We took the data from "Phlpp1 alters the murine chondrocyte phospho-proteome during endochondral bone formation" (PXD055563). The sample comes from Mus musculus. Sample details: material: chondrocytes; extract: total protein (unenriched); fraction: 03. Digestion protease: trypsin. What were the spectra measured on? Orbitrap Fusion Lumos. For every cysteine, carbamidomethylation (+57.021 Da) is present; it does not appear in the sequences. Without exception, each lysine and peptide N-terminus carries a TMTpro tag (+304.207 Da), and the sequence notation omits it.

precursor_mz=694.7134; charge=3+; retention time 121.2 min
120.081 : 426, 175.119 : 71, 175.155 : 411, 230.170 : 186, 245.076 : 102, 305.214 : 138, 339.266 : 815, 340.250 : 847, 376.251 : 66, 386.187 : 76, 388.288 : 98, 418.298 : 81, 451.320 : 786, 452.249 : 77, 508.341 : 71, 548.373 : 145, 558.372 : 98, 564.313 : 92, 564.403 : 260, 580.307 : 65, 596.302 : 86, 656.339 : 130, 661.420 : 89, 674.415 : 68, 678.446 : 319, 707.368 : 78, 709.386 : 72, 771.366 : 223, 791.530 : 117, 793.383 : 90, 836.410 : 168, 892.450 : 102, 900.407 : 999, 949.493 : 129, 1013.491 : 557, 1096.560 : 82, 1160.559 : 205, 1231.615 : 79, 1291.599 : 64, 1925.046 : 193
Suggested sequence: M[Oxidation]GFDEIFMINLK (almost certain, 99%)
Molecular formula: C83[13C]14H154N16[15N]4O25S2 | Matched intensity: 56% | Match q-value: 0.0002 | Protein: Procollagen galactosyltransferase 2 (Colgalt2, Q6NVG7) | Position in protein: 338-349 | Observed mass: 2081.118 Da | Order not shown by the fragments: G2-F3
Marked peaks:
ion	m/z
b(5)	900.407
y(1)	451.320
b(6)	1013.491
imm. F	120.081
y(3)	678.446
y(2)	564.403
b(4)	771.366
b(7)	1160.559
b(5)-64	836.410
cleaved tag	305.214
b(3)	656.339
b(6)-64	949.493
y(4)	791.530
internal-DE	245.076
y(3)-17	661.420
b(7)-64	1096.560
b(4)-64	707.368
b(1)	452.249
b(8)	1291.599